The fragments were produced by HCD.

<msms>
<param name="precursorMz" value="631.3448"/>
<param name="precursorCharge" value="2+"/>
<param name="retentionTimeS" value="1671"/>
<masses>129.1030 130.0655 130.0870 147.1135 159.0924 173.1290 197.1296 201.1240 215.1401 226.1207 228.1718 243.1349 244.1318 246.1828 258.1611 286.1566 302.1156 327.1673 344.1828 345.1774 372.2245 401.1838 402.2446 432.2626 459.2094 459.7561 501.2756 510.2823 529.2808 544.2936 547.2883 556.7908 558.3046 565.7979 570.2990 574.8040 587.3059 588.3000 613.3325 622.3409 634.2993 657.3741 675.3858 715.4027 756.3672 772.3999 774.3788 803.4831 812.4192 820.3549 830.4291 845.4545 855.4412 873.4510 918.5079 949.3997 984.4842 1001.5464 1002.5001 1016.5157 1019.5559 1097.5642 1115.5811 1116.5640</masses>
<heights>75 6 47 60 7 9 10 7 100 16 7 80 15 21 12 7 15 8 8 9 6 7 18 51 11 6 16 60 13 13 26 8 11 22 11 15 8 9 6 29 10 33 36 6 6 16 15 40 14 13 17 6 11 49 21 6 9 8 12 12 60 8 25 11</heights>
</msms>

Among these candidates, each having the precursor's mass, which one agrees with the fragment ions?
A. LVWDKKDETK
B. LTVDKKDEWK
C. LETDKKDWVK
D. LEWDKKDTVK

C fits best. Match counts for b and y ions: 3 for A, 4 for B, 20 for C and 8 for D.

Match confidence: 99%
Assignments: 129.1030 y1-H2O | 130.0870 y1-NH3 | 147.1135 y1 | 159.0924 imm(W) | 215.1401 a2 | 228.1718 y2-H2O | 243.1349 b2 | 244.1318 internal DK | 246.1828 y2 | 258.1611 internal WV-CO | 286.1566 internal WV | 302.1156 internal DW | 327.1673 internal TDK-H2O | 344.1828 b3 | 345.1774 internal TDK | 372.2245 internal DKK | 401.1838 internal DWV | 402.2446 y6(2+) | 432.2626 y3 | 459.2094 b4 | 459.7561 y7(2+) | 501.2756 y8-H2O(2+) | 510.2823 y8(2+) | 529.2808 y4-H2O | 547.2883 y4 | 558.3046 internal KKDW | 565.7979 y9-H2O(2+) | 574.8040 y9(2+) | 587.3059 b5 | 622.3409 parent-H2O(2+) | 657.3741 y5-H2O | 675.3858 y5 | 715.4027 b6 | 803.4831 y6 | 812.4192 b7-H2O | 830.4291 b7 | 918.5079 y7 | 1001.5464 y8-H2O | 1016.5157 b8 | 1019.5559 y8 | 1097.5642 b9-H2O | 1115.5811 b9